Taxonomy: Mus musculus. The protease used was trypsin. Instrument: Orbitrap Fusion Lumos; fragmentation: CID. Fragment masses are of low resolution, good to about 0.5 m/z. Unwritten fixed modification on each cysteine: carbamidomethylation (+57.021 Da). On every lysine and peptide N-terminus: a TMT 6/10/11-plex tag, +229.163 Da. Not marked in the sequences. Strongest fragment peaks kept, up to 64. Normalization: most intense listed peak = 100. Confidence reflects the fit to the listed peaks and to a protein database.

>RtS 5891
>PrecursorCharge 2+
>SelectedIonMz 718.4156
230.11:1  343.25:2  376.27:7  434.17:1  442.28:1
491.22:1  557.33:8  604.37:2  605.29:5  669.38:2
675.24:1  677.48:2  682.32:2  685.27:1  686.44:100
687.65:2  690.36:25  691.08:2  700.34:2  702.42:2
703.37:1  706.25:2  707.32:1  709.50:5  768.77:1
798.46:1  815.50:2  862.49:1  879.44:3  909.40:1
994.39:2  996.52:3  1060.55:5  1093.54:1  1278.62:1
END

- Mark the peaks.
  y_1 = 376.27, y_3 = 604.37, y_5 = 879.44, b_3 = 557.33, b_7 = 1060.55, precursor-H2O^2+ = 709.50

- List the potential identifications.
  LVDQM(ox)IDK - 0.99

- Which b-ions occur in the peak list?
  b3 and b7.

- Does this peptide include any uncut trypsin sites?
  It has none.

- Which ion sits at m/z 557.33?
  The m/z 557.33 peak is b_3, meaning the first 3 residues (LVD), charge 1+.